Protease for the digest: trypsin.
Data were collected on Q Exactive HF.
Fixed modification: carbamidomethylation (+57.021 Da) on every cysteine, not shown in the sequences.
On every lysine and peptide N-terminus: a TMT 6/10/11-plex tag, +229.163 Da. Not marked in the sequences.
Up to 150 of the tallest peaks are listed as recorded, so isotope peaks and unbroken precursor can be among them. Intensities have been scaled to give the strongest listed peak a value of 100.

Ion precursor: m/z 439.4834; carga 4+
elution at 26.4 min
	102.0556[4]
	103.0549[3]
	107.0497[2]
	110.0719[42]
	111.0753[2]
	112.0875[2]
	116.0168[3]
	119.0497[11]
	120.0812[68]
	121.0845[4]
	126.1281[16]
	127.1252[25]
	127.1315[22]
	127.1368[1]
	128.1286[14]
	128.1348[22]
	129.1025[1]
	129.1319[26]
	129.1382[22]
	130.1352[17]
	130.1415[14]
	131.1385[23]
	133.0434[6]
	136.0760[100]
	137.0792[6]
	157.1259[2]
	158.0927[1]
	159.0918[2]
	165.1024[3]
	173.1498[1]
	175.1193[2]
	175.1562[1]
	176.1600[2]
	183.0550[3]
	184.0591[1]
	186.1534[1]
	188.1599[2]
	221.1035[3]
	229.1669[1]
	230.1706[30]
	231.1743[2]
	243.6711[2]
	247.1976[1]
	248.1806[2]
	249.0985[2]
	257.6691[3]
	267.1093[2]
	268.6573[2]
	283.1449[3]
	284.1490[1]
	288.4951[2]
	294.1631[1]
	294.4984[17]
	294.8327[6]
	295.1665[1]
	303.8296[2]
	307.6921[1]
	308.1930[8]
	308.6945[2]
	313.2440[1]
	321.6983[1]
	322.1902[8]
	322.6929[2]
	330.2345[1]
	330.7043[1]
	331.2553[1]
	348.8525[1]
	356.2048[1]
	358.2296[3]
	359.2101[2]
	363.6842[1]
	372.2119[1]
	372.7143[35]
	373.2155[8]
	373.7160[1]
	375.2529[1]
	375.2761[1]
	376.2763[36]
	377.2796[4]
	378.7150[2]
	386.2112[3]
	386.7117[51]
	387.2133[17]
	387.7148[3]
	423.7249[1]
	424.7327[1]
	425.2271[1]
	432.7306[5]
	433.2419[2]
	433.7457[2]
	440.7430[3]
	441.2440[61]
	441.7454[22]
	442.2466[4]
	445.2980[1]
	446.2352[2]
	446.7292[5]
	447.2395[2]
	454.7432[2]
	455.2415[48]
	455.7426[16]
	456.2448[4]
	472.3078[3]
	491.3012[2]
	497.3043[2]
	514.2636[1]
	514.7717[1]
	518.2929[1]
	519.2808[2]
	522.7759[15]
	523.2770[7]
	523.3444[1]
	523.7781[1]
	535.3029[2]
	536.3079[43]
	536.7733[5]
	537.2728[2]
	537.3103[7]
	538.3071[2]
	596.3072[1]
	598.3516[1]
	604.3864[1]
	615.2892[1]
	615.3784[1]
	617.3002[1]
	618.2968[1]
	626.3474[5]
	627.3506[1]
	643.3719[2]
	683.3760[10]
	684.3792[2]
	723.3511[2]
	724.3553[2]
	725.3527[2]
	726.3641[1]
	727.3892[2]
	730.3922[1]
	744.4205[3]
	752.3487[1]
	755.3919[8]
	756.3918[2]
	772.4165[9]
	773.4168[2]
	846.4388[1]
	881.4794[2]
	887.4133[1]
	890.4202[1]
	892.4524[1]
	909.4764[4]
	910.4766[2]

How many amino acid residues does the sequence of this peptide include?
9 residues.

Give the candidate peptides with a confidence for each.
#1 QREEHYFCK, 99%

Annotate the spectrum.
Imm-E = 102.0556, Imm-H = 110.0719, Imm-H iso1 = 111.0753, Imm-R-NH3 = 112.0875, Imm-F = 120.0812, Imm-F iso1 = 121.0845, tag reporter = 126.1281, tag reporter = 127.1252, tag reporter = 127.1315, tag reporter = 127.1368, tag reporter = 128.1286, tag reporter = 128.1348, tag reporter = 129.1319, tag reporter = 129.1382, tag reporter = 130.1352, tag reporter = 130.1415, tag reporter = 131.1385, Imm-C(cam) = 133.0434, Imm-Y = 136.0760, Imm-Y iso1 = 137.0792, intact tag = 230.1706, intact tag iso1 = 231.1743, internal-EH-H2O = 249.0985, b(2)++ = 257.6691, internal-EH = 267.1093, y(2)++ = 268.6573, b(5)+++ = 303.8296, b(3)++ = 322.1902, b(3)++ iso1 = 322.6929, a(1) = 330.2345, b(1) = 358.2296, y(1) = 376.2763, y(1) iso1 = 377.2796, b(4)++ = 386.7117, b(4)++ iso1 = 387.2133, b(4)++ iso2 = 387.7148, y(4)++ = 423.7249, b(5)-H2O++ = 446.2352, b(5)-NH3++ = 446.7292, b(5)++ = 455.2415, b(5)++ iso1 = 455.7426, b(5)++ iso2 = 456.2448, b(2)-NH3 = 497.3043, y(2)-H2O = 518.2929, y(2)-NH3 = 519.2808, y(2) = 536.3079, b(6)++ = 536.7733, b(6)++ iso1 = 537.2728, y(2) iso1 = 537.3103, a(3) = 615.3784, b(3)-NH3 = 626.3474, b(3)-NH3 iso1 = 627.3506, b(3) = 643.3719, y(3) = 683.3760, y(3) iso1 = 684.3792, a(4) = 744.4205, b(4)-NH3 = 755.3919, b(4)-NH3 iso1 = 756.3918, b(4) = 772.4165, b(4) iso1 = 773.4168, y(4) = 846.4388, a(5) = 881.4794, b(5)-NH3 = 892.4524, b(5) = 909.4764, b(5) iso1 = 910.4766

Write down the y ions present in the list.
y1, y2, y3 and y4.